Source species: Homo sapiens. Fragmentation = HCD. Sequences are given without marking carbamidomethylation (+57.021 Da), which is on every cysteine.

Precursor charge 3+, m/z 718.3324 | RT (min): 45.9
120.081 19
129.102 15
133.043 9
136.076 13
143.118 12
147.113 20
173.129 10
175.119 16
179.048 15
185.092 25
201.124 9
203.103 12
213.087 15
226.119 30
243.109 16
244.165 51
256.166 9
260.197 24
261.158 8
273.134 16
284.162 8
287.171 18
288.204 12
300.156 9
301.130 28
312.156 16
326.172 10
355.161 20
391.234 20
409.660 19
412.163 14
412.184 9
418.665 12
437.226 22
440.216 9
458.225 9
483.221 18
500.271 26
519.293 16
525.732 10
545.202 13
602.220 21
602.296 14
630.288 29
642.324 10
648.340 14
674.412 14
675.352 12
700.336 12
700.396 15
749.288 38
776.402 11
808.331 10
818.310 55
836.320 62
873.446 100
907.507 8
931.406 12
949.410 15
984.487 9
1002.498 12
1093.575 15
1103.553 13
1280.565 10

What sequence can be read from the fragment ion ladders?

In neutral form, the 3+ precursor at m/z 718.3324 has a mass of 2151.975 Da.

y series from the C-terminal end, starting value H2O + H+ (19.018):
y1 147.113: +128.095 = K
y2 244.165: +97.052 = P
y3 391.234: +147.069 = F
y? 519.293: +128.059 = a gap that may be Q, or A + G (this step gives no order)
y? 648.340: +129.047 = E
y? 776.402: +128.062 = Q
y? 873.446: +97.044 = P
y? 1002.498: +129.052 = E
y? 1103.553: +101.055 = T
The last y ion falls 1049.43 short of MH+, which corresponds to an unread stretch

b series, N-terminal end first, starting from the mass of a proton (1.007):
b2 301.130: +300.123 = a gap that may be H + Y, or N + W (this step gives no order)
b4 545.202: +244.072 = a gap that may be D + E, or M(+15.99) + P (this step gives no order)
b5 602.220: +57.018 = G
b6 749.288: +147.068 = F
b7 836.320: +87.032 = S
b8 949.410: +113.090 = L/I
b? 1280.565: +331.155 = an unread stretch

Given the precursor mass, the b ion at 949.410 and the y ion at 1103.553 break bonds that are 101.03 apart: T

Together the steps give [gap 300.123][gap 244.072]GFSLTTEPQE[gap 128.059]FPK, with each open stretch written as its mass. Any L could be I.

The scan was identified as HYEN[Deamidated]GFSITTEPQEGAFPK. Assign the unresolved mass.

- HY: calculated 300.122, observed 300.123
- EN[Deamidated]: calculated 244.070, observed 244.072
- GA: calculated 128.059, observed 128.059
The whole peptide comes to 2151.975 Da, against 2151.975 measured.

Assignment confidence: confident
Peak identities: 147.113 is y1, 244.165 is y2, 391.234 is y3, 519.293 is y5, 648.340 is y6, 776.402 is y7, 873.446 is y8, 437.226 is y8 2+, 1002.498 is y9, 1103.553 is y10, 301.130 is b2, 545.202 is b4, 602.220 is b5, 749.288 is b6, 836.320 is b7, 418.665 is b7 2+, 949.410 is b8, 525.732 is b9 2+, 1280.565 is b11, 129.102 is y1-H2O, 984.487 is y9-H2O, 412.163 is b3-H2O, 818.310 is b7-H2O, 409.660 is b7-H2O 2+, 931.406 is b8-H2O, 273.134 is a2, 808.331 is a7, 173.129 is int SI-CO, 185.092 is int TT-H2O, 201.124 is int SI, 203.103 is int TT, 226.119 is int PQ, 355.161 is int EPQ, 412.184 is int PQEG, 483.221 is int PQEGA, 630.288 is int PQEGAF, 120.081 is imm. F, 136.076 is imm. Y